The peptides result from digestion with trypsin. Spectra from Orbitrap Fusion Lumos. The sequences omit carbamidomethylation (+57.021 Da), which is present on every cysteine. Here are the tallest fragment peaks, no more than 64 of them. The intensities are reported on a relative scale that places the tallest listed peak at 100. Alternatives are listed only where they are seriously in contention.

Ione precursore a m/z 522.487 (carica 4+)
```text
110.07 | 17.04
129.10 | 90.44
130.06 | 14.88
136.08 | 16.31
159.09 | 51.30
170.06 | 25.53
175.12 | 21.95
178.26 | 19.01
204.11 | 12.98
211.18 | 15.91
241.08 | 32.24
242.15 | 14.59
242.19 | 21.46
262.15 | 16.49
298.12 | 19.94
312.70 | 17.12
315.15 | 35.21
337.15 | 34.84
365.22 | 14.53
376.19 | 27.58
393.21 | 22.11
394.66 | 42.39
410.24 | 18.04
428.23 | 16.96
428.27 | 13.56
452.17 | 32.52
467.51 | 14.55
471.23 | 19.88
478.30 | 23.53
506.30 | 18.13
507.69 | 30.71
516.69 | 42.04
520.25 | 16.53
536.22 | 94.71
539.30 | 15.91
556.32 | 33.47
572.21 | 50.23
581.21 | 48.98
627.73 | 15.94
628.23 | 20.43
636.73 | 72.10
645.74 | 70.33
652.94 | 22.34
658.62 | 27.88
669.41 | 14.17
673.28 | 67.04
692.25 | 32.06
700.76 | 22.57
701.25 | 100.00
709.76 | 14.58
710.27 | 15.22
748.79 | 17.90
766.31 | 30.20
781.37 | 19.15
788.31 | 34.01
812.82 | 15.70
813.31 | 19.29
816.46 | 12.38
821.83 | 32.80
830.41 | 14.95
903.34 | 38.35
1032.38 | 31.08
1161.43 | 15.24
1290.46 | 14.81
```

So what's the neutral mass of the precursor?
The expression (m/z − 1.00728) × 4 evaluates to 2085.919 Da.

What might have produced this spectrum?
IKWQLQEEEDDHCNSR
ID confidence: 99%

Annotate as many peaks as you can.
110.07: immonium H, 159.09: immonium W, 175.12: y1, 242.15: int. QL, 242.19: b2, 262.15: y2, 315.15: int. WQ, 337.15: y5++, 376.19: y3, 394.66: y6++, 428.23: int. WQL, 428.27: b3, 452.17: y7++, 507.69: y8-H2O++, 516.69: y8++, 536.22: y4, 539.30: b4-NH3, 556.32: b4, 572.21: y9-H2O++, 581.21: y9++, 636.73: y10-H2O++, 645.74: y10++, 658.62: y15+++, 669.41: b5, 673.28: y5, 700.76: y11-H2O++, 701.25: y11-NH3++, 709.76: y11++, 710.27: y11++ isotope, 766.31: y12++, 788.31: y6, 821.83: y13-NH3++, 903.34: y7, 1032.38: y8, 1161.43: y9, 1290.46: y10

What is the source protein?
Uncharacterized RNA-binding protein YGR250C (YGR250C, P53316), residues 62 to 77.